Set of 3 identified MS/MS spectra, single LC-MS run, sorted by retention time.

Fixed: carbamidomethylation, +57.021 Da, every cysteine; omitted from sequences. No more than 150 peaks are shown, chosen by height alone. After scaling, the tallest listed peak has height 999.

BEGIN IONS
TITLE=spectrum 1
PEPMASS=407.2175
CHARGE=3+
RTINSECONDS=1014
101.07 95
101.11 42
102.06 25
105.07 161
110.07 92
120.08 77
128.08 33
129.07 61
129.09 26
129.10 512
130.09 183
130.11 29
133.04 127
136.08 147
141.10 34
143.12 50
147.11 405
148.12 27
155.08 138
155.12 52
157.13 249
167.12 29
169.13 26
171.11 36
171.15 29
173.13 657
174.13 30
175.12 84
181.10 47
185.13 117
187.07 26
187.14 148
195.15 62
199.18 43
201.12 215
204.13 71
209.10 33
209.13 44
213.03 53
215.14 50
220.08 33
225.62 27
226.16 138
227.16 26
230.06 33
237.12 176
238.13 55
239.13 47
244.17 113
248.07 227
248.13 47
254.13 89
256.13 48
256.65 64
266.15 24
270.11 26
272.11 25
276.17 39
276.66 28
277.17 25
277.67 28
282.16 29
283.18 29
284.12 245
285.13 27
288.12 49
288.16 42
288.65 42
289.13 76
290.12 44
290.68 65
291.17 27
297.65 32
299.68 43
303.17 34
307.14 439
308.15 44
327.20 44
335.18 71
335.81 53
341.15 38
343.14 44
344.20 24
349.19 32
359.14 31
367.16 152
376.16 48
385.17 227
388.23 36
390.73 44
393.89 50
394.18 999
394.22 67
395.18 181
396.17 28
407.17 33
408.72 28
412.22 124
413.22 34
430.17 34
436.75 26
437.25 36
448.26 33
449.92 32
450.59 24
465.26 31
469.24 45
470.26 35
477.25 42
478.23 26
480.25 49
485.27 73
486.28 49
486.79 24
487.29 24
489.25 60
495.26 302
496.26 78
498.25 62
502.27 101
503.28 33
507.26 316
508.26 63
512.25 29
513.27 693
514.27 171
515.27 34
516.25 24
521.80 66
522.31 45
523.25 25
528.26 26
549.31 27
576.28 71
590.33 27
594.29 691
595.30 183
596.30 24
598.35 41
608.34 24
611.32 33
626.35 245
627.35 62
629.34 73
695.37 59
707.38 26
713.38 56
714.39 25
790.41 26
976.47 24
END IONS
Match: AGGRGARSISCK - 0.90
Explained intensity: 40% | Cleavages seen: 6 of 11 | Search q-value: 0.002 | Order not fixed by the main ion series: A1-G2, G3-R7
Fragment matches: a2 at 101.07, immonium K at 101.11, b2 at 129.07, y1-H2O at 129.10, y1-NH3 at 130.09, y1-H2O isotope at 130.11, immonium C(cam) at 133.04, y1 at 147.11, y1 isotope at 148.12, y4(2+) at 254.13, internal-SIS at 288.16, y5-H2O(2+) at 288.65, y2-H2O at 289.13, y2-NH3 at 290.12, y5(2+) at 297.65, y2 at 307.14, y2 isotope at 308.15, y3-H2O at 376.16, y3 at 394.18, y3 isotope at 395.18, y4-H2O at 489.25, y4 at 507.26, y4 isotope at 508.26, b11-H2O(2+) at 528.26, y5-H2O at 576.28, y5 at 594.29, y5 isotope at 595.30, y5 2nd isotope at 596.30, a7 at 598.35, b7-H2O at 608.34, b7 at 626.35, b7 isotope at 627.35, b8-H2O at 695.37, b8 at 713.38, b8 isotope at 714.39

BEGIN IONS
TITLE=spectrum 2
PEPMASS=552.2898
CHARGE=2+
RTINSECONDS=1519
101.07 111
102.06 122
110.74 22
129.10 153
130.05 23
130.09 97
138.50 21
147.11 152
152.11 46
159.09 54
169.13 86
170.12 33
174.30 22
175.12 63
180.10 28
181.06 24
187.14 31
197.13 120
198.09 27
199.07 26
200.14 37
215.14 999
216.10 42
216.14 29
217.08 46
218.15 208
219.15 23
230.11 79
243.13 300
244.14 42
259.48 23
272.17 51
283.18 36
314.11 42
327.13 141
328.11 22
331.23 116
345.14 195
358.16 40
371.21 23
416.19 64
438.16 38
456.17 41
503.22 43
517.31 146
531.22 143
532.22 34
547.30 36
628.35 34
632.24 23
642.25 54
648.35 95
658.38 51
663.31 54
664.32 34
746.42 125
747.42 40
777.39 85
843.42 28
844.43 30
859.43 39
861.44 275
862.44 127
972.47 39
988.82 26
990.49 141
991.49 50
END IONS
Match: LEDTQWIAK - 0.99
Explained intensity: 76% | Cleavages seen: 7 of 8 | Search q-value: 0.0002 | Order not fixed by the main ion series: T4-Q5
Fragment matches: immonium Q at 101.07, immonium E at 102.06, y1-H2O at 129.10, y1-NH3 at 130.09, y1 at 147.11, immonium W at 159.09, internal-DT-H2O at 199.07, y2-H2O at 200.14, a2 at 215.14, a2 isotope at 216.14, internal-DT at 217.08, y2 at 218.15, y2 isotope at 219.15, internal-TQ at 230.11, b2 at 243.13, b2 isotope at 244.14, internal-DTQ-H2O at 327.13, y3 at 331.23, internal-DTQ at 345.14, b3 at 358.16, internal-WIA at 371.21, internal-TQW at 416.19, y4 at 517.31, internal-DTQW at 531.22, internal-DTQW isotope at 532.22, y5-NH3 at 628.35, y6 at 746.42, y6 isotope at 747.42, y7-H2O at 843.42, y7-H2O isotope at 844.43, y7 at 861.44, y7 isotope at 862.44, y8-H2O at 972.47, y8 at 990.49, y8 isotope at 991.49
Probable second peptide in the scan: GGTLETAVAMR [z=2] - y1 at 175.12, b3 at 216.10, y5 at 547.30, y6 at 648.35, y7 at 777.39

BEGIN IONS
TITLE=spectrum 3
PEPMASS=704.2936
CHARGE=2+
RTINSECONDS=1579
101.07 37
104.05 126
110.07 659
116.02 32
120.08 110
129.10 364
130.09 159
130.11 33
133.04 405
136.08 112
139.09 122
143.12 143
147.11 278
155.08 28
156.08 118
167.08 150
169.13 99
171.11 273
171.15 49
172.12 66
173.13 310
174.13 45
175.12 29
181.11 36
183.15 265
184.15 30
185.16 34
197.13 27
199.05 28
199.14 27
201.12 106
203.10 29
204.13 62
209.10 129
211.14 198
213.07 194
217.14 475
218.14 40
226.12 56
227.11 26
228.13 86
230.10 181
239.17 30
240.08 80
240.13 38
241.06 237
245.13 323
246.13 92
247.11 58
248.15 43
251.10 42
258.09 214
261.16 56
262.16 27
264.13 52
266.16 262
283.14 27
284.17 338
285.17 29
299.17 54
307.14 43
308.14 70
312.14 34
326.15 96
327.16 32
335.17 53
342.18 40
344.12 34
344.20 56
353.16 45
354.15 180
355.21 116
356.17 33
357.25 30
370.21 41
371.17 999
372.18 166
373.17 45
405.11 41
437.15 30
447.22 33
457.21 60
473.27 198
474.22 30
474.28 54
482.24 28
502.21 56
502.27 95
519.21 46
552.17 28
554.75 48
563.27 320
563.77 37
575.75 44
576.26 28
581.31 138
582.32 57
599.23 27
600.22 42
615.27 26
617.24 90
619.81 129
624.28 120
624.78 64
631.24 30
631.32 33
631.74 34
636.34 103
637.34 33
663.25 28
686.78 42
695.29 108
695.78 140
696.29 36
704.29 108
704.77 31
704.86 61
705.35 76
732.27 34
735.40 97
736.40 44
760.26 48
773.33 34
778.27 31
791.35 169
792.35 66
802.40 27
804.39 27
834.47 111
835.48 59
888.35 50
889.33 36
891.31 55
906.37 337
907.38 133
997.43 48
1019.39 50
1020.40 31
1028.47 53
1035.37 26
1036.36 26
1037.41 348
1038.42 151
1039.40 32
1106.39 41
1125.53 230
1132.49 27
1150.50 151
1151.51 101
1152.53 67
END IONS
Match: CPLMDCEFAHK - 0.99
Explained intensity: 58% | Cleavages seen: 10 of 10 | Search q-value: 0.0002 | Order not fixed by the main ion series: none
Fragment matches: immonium M at 104.05, immonium H at 110.07, immonium F at 120.08, y1-H2O at 129.10, y1-NH3 at 130.09, y1-H2O isotope at 130.11, a1 at 133.04, y1 at 147.11, internal-AH-CO at 181.11, internal-PL-CO at 183.15, internal-PL-CO isotope at 184.15, internal-AH at 209.10, internal-PL at 211.14, internal-LM-CO at 217.14, internal-LM-CO isotope at 218.14, a2 at 230.10, b2-H2O at 240.08, internal-LM at 245.13, b2 at 258.09, y2-H2O at 266.16, y2 at 284.17, y2 isotope at 285.17, internal-PLM at 342.18, b3-H2O at 353.16, y3 at 355.21, internal-FAH at 356.17, b3 at 371.17, b3 isotope at 372.18, internal-DCE at 405.11, internal-CEF at 437.15, internal-PLMD at 457.21, a4 at 474.22, b4 at 502.21, y4 at 502.27, y8(2+) at 519.21, internal-DCEF at 552.17, y9(2+) at 575.75, y9(2+) isotope at 576.26, b5-H2O at 599.23, y10-H2O(2+) at 615.27, b5 at 617.24, y10(2+) at 624.28, y10(2+) isotope at 624.78, b10(2+) at 631.24, y5 at 631.32, b10(2+) isotope at 631.74, p-H2O(2+) at 695.29, p-NH3(2+) at 695.78, p-NH3(2+) isotope at 696.29, p(2+) at 704.29, y6-H2O at 773.33, y6 at 791.35, y6 isotope at 792.35, y7 at 906.37, y7 isotope at 907.38, b8-H2O at 1035.37, y8 at 1037.41, y8 isotope at 1038.42, y9-H2O at 1132.49, y9 at 1150.50, y9 isotope at 1151.51

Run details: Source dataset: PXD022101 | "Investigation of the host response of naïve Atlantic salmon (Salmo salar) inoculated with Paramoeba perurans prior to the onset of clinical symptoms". Source species: Salmo salar. Recorded for this sample: material: blood serum. For digestion, trypsin was used. Recorded with HCD fragmentation (instrument: Q Exactive).